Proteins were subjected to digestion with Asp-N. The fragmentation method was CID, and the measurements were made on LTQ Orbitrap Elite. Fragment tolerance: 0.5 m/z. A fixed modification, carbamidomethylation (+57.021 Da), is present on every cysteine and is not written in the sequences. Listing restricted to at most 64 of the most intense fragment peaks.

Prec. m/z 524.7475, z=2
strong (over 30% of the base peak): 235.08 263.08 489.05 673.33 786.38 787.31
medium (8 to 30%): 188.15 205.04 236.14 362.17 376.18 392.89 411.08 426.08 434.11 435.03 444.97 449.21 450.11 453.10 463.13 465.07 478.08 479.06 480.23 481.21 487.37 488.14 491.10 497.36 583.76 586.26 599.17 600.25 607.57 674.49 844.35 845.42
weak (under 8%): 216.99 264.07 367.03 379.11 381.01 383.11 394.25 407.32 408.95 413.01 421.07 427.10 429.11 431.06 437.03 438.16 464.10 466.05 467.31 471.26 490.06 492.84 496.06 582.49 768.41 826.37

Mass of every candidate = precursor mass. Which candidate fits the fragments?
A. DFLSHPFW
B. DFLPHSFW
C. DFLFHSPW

Answer: A

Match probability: 0.99
What each peak is: 205.04: y1; 235.08: a2; 263.08: b2; 376.18: b3; 449.21: y3; 450.11: y3 13C; 463.13: b4; 464.10: b4 13C; 467.31: y7 2+; 586.26: y4; 600.25: b5; 673.33: y5; 674.49: y5 13C; 768.41: y6-H2O; 786.38: y6; 787.31: y6 13C; 826.37: b7-H2O; 844.35: b7; 845.42: b7 13C